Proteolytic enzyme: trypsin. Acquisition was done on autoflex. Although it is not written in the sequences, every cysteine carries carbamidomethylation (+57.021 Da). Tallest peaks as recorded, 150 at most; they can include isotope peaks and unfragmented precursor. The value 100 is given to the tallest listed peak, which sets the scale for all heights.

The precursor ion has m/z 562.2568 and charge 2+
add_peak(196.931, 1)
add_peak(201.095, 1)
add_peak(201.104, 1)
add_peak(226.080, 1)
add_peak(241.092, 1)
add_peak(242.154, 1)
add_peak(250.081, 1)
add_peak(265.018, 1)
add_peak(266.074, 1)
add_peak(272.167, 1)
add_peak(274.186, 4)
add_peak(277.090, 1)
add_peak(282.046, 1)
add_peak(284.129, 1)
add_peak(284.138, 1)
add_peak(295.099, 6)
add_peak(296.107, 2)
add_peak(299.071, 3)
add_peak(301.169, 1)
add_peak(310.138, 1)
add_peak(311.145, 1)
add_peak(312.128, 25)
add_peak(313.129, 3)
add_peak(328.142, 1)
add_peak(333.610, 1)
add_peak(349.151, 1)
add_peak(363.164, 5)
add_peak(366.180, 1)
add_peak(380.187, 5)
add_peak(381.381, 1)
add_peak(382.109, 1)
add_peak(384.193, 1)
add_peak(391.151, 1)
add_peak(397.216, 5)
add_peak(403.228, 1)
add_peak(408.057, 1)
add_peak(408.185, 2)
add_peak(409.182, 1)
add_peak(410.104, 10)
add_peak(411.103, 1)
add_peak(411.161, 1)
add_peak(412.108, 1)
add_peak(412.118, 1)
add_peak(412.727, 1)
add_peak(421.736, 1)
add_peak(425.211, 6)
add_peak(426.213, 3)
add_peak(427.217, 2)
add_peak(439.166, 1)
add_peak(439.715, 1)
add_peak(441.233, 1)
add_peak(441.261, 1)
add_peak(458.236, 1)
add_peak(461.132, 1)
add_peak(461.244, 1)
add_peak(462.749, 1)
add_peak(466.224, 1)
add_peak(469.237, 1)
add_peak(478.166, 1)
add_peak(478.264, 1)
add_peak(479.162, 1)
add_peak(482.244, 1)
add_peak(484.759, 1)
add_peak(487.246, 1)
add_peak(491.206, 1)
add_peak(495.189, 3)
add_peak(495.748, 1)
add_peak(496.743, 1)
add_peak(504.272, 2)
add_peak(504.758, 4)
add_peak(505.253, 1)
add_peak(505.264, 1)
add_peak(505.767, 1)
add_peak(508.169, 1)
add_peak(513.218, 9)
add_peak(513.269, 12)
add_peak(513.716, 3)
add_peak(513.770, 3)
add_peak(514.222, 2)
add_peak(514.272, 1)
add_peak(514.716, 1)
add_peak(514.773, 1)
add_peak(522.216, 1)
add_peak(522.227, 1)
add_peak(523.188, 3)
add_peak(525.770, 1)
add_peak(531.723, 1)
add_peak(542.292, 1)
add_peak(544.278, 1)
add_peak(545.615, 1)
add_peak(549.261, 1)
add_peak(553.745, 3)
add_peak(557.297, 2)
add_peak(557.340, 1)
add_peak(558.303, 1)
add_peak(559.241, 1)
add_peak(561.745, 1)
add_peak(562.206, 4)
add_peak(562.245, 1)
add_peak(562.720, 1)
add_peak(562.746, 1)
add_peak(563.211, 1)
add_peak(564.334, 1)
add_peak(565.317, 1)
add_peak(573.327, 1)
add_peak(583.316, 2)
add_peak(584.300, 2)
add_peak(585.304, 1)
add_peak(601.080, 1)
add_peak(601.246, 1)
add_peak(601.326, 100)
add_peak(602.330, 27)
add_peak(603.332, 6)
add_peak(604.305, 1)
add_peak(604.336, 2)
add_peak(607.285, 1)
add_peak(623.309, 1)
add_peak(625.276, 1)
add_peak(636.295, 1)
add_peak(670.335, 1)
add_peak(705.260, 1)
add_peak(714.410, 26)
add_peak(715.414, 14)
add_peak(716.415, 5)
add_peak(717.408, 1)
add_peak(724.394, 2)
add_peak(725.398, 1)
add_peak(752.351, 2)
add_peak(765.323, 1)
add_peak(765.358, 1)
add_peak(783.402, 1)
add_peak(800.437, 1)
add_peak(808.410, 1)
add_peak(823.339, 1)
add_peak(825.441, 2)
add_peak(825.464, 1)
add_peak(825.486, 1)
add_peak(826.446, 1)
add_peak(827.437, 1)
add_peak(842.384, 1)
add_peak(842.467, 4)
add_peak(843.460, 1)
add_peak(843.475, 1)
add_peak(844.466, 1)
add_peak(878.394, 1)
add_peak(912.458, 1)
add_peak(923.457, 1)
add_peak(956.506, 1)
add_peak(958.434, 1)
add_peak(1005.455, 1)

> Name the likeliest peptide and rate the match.
S[Phospho]NQIPTEVR - 0.99

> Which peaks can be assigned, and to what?
b(2)-NH3+ 265.018, y(2)+ 274.186, b(2)+ 282.046, y(5)++ 301.169, b(3)-H3PO4+ 312.128, b(3)-H3PO4+ iso1 313.129, a(3)+ 382.109, y(3)+ 403.228, b(3)+ 410.104, b(3)+ iso1 411.103, y(7)++ 421.736, b(4)-H3PO4+ 425.211, b(4)-H3PO4+ iso1 426.213, internal PTEV 427.217, internal IPTE 441.233, y(4)-NH3+ 487.246, a(4)+ 495.189, y(4)+ 504.272, parent-H3PO4++ 513.269, parent-H3PO4++ iso1 513.770, parent-H3PO4++ iso2 514.272, parent-H3PO4++ iso3 514.773, b(4)+ 523.188, parent-NH3++ 553.745, y(5)-H2O+ 583.316, y(5)-NH3+ 584.300, y(5)-NH3+ iso1 585.304, y(5)+ 601.326, y(5)+ iso1 602.330, y(5)+ iso2 603.332, y(5)+ iso3 604.336, b(6)-H3PO4+ 623.309, y(6)+ 714.410, y(6)+ iso1 715.414, y(6)+ iso2 716.415, b(7)-H3PO4+ 752.351, y(7)-NH3+ 825.441, y(7)-NH3+ iso1 826.446, y(7)+ 842.467, y(7)+ iso1 843.475, y(8)+ 956.506

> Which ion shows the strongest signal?
m/z 601.326: y(5)+, the last 5 residues (PTEVR), charge 1+.